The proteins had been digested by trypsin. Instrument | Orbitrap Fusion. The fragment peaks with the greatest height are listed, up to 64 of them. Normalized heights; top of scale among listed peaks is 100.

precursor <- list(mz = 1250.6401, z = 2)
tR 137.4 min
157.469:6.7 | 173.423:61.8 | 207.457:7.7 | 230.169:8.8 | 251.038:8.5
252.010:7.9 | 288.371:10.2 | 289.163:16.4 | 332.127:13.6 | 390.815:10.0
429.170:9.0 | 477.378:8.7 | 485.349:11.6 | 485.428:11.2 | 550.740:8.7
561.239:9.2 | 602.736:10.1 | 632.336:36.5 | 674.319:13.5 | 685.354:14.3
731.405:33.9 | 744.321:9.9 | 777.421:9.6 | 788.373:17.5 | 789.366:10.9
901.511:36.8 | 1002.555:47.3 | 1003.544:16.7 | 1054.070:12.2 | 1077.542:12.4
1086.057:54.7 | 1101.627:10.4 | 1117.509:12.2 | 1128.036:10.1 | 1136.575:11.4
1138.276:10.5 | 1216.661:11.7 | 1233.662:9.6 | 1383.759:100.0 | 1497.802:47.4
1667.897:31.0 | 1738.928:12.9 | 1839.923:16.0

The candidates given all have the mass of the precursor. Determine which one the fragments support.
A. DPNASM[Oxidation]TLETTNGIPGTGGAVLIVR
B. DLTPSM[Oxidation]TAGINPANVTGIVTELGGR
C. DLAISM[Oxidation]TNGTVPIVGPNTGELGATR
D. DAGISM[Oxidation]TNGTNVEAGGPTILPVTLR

Candidate B.

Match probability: 99%
Assignments: {"1383.759": "y14", "1086.057": "y22²⁺", "1497.802": "y15", "1002.555": "y10", "901.511": "y9", "632.336": "y6", "731.405": "y7", "1667.897": "y17", "289.163": "y3", "332.127": "int(PSM[Oxidation])", "1738.928": "y18", "1077.542": "y22-NH3²⁺", "1117.509": "b11", "1136.575": "y23²⁺", "1101.627": "y11", "744.321": "b7-H2O"}